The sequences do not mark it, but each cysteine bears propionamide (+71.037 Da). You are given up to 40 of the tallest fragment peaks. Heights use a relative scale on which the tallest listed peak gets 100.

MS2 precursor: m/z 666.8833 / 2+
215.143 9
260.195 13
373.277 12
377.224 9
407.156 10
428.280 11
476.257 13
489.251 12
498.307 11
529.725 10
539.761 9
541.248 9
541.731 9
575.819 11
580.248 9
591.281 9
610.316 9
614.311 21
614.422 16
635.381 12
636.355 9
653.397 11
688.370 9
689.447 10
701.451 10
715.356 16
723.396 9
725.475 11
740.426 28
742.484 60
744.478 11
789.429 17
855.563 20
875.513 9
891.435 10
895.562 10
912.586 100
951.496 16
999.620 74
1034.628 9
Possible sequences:
#1 ADFSGLQQLLLK (secure)
PTMs: none
Error: +5.4 ppm
Share of listed intensity explained: 50%
Species: Homo sapiens
Cleavage: one end was not made by the enzyme
Peaks accounted for: 260.195: y2, 373.277: y3, 407.156: DFSG internal, 428.280: y7++, 591.281: b6, 614.422: y5, 742.484: y6, 855.563: y7, 895.562: y8-NH3, 912.586: y8, 999.620: y9

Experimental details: The origin of the sample is Homo sapiens. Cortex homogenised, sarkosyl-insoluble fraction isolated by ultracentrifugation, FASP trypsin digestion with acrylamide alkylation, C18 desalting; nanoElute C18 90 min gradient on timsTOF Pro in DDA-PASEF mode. Recorded for this sample: material: cerebral cortex; clinical group: chronic traumatic encephalopathy; extract: sarkosyl-insoluble fraction. Proteins were digested with trypsin. Tandem mass spectra were obtained on timsTOF Pro.